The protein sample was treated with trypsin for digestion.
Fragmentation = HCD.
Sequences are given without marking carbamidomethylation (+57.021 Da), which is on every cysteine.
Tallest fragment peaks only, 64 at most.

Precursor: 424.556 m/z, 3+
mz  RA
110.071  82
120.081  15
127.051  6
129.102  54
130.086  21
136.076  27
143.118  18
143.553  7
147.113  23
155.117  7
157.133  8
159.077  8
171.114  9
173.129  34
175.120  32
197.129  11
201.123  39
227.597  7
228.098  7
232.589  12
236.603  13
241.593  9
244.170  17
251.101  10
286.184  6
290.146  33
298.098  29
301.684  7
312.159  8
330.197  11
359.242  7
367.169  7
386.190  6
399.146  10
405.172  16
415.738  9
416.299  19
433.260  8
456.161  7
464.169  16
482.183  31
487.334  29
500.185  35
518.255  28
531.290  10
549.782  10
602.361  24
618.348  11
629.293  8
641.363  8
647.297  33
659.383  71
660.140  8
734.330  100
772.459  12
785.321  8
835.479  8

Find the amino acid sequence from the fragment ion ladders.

The precursor at m/z 424.556 with charge 3+ has a neutral mass of 1270.646 Da.

y series, C-terminal residue first, counted from water plus a proton (19.018):
y1 147.113: +128.095 = K
y3 416.299: +269.186 = a gap consistent with L/I + R
y4 487.334: +71.035 = A
y5 602.361: +115.027 = D
y6 659.383: +57.022 = G
y7 772.459: +113.076 = L/I
Subtracting the last y ion from MH+: 499.19 = a gap, not read here

The b-ion series, read from the N-terminus, with a start of 1.007 (one proton):
b2 298.098: +297.091 = a gap consistent with C(+57.02) + H
b3 399.146: +101.048 = T
b4 500.185: +101.039 = T
b 785.321: +285.136 = a gap consistent with E + R, or V + W

Combined: <297.091>TTLGDA<269.186>K. These steps give only the mass of each gap. I and L are not distinguished.

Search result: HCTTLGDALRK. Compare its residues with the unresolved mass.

Gap 297.091 -> HC(+57.02) (297.090)
Gap 269.186 -> LR (269.185)
Peptide mass: 1270.645 Da (calculated).

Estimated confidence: 99%
Matched peaks:
147.11: y1
416.30: y3
487.33: y4
244.17: y4++
602.36: y5
301.68: y5++
659.38: y6
330.20: y6++
772.46: y7
298.10: b2
399.15: b3
500.19: b4
785.32: b7
129.10: y1-H2O
130.09: y1-NH3
286.18: y2-NH3
641.36: y6-H2O
482.18: b4-H2O
241.59: b4-H2O++
143.12: internal-LG-CO
171.11: internal-LG
110.07: imm. H